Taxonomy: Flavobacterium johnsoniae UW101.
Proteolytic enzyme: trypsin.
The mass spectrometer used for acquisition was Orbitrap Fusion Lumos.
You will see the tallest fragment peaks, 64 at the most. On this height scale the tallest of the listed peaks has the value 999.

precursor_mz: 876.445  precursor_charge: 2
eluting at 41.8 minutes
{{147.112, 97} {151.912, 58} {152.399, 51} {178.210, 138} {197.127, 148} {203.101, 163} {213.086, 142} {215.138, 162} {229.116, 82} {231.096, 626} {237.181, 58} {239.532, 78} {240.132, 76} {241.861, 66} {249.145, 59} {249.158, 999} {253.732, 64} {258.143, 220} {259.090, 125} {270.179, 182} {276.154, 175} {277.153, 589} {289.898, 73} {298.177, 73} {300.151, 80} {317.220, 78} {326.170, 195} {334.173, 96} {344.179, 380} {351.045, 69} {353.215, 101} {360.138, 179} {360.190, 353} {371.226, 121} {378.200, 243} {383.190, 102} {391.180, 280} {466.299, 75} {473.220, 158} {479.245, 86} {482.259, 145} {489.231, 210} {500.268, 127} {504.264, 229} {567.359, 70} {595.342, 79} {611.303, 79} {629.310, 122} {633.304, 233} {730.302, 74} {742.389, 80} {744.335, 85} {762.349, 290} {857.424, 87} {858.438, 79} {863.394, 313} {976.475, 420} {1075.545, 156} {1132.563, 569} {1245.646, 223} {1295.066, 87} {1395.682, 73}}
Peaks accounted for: 147.11 is y1, 276.15 is y2, 391.18 is y3, 504.26 is y4, 633.30 is y5, 762.35 is y6, 863.39 is y7, 976.48 is y8, 1075.55 is y9, 1132.56 is y10, 1245.65 is y11, 277.15 is b2, 378.20 is b3, 258.14 is y2-H2O, 744.34 is y6-H2O, 360.19 is b3-H2O, 489.23 is b4-H2O, 249.16 is a2, 197.13 is internal LT-H2O, 203.10 is internal TE-CO, 213.09 is internal TE-H2O, 215.14 is internal LT, 229.12 is internal LD, 231.10 is internal TE, 259.09 is internal EE, 270.18 is internal IGV, 300.15 is internal EIG, 326.17 is internal LTE-H2O, 344.18 is internal LTE, 360.14 is internal TEE, 371.23 is internal GVLT, 473.22 is internal LTEE
Peptide: YLTEIGVLTEELDEK - 0.99
Mods: none | Formula: C78H126N16O29 | Explained intensity: 77% | Bond coverage: 13 of 14 | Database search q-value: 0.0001 | From protein: Dehydrogenase, E1 component (Fjoh_2840, A5FG15) | Protein positions: 276-290